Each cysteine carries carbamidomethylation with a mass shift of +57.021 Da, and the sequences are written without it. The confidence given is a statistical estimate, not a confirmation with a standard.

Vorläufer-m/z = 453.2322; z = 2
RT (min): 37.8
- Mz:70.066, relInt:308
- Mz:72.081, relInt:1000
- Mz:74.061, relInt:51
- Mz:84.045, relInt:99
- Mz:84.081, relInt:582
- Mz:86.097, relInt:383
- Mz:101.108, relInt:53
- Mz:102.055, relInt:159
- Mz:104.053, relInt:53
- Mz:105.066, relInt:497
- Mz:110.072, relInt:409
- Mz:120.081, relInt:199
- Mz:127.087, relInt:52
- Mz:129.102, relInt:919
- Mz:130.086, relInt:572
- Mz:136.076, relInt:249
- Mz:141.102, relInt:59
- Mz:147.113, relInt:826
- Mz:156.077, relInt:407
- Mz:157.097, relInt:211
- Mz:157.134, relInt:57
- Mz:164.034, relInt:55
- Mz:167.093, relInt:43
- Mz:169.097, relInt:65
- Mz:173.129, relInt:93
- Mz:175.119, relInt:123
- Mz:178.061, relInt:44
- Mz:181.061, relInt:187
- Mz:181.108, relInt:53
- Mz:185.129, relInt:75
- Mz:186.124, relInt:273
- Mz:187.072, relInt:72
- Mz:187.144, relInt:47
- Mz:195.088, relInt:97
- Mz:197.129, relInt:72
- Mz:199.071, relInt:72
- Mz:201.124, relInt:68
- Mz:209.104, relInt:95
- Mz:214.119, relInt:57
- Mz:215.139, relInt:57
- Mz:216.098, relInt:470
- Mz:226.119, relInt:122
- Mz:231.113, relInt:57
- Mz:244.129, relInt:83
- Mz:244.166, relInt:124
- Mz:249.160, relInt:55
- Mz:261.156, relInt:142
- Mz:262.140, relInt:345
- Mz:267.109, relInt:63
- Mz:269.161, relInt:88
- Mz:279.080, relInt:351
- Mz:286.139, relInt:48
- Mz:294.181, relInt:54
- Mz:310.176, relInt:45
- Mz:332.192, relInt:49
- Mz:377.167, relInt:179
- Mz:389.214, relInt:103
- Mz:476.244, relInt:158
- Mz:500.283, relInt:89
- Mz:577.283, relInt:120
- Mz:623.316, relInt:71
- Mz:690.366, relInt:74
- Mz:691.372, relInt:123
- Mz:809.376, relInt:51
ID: SQITVDDK
Probability correct: 0.99
Formula: C37H64N10O16
Calculated mass: 904.4502 Da
Precursor mass error: -0.4 ppm
Bond coverage: 5 of 7
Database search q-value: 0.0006
Neutral mass: 904.450 Da
What each peak is:
- Mz:70.066, relInt:308, label:?
- Mz:72.081, relInt:1000, label:imm(V)
- Mz:74.061, relInt:51, label:imm(T)
- Mz:84.045, relInt:99, label:imm(Q-NH3)
- Mz:84.081, relInt:582, label:imm(K-NH3)
- Mz:86.097, relInt:383, label:imm(L/I)
- Mz:101.108, relInt:53, label:imm(K)
- Mz:102.055, relInt:159, label:?
- Mz:104.053, relInt:53, label:?
- Mz:105.066, relInt:497, label:?
- Mz:110.072, relInt:409, label:?
- Mz:120.081, relInt:199, label:?
- Mz:127.087, relInt:52, label:?
- Mz:129.102, relInt:919, label:y1-H2O
- Mz:130.086, relInt:572, label:y1-NH3
- Mz:136.076, relInt:249, label:?
- Mz:141.102, relInt:59, label:?
- Mz:147.113, relInt:826, label:y1
- Mz:156.077, relInt:407, label:?
- Mz:157.097, relInt:211, label:?
- Mz:157.134, relInt:57, label:?
- Mz:164.034, relInt:55, label:?
- Mz:167.093, relInt:43, label:?
- Mz:169.097, relInt:65, label:?
- Mz:173.129, relInt:93, label:?
- Mz:175.119, relInt:123, label:?
- Mz:178.061, relInt:44, label:?
- Mz:181.061, relInt:187, label:?
- Mz:181.108, relInt:53, label:?
- Mz:185.129, relInt:75, label:?
- Mz:186.124, relInt:273, label:?
- Mz:187.072, relInt:72, label:?
- Mz:187.144, relInt:47, label:?
- Mz:195.088, relInt:97, label:?
- Mz:197.129, relInt:72, label:?
- Mz:199.071, relInt:72, label:b2-NH3
- Mz:201.124, relInt:68, label:?
- Mz:209.104, relInt:95, label:?
- Mz:214.119, relInt:57, label:?
- Mz:215.139, relInt:57, label:?
- Mz:216.098, relInt:470, label:b2
- Mz:226.119, relInt:122, label:?
- Mz:231.113, relInt:57, label:?
- Mz:244.129, relInt:83, label:y2-H2O
- Mz:244.166, relInt:124, label:?
- Mz:249.160, relInt:55, label:?
- Mz:261.156, relInt:142, label:?
- Mz:262.140, relInt:345, label:y2
- Mz:267.109, relInt:63, label:?
- Mz:269.161, relInt:88, label:?
- Mz:279.080, relInt:351, label:?
- Mz:286.139, relInt:48, label:?
- Mz:294.181, relInt:54, label:?
- Mz:310.176, relInt:45, label:?
- Mz:332.192, relInt:49, label:?
- Mz:377.167, relInt:179, label:y3
- Mz:389.214, relInt:103, label:?
- Mz:476.244, relInt:158, label:?
- Mz:500.283, relInt:89, label:?
- Mz:577.283, relInt:120, label:y5
- Mz:623.316, relInt:71, label:?
- Mz:690.366, relInt:74, label:y6
- Mz:691.372, relInt:123, label:?
- Mz:809.376, relInt:51, label:?

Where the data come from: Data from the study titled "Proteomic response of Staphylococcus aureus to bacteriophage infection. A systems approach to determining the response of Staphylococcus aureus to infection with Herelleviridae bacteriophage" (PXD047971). Organism: Staphylococcus aureus. Sample details: strain: SA191REV (sequence type 239); material: cells; medium: LB. Proteins were cut into peptides with trypsin. Data acquired on Q Exactive HF.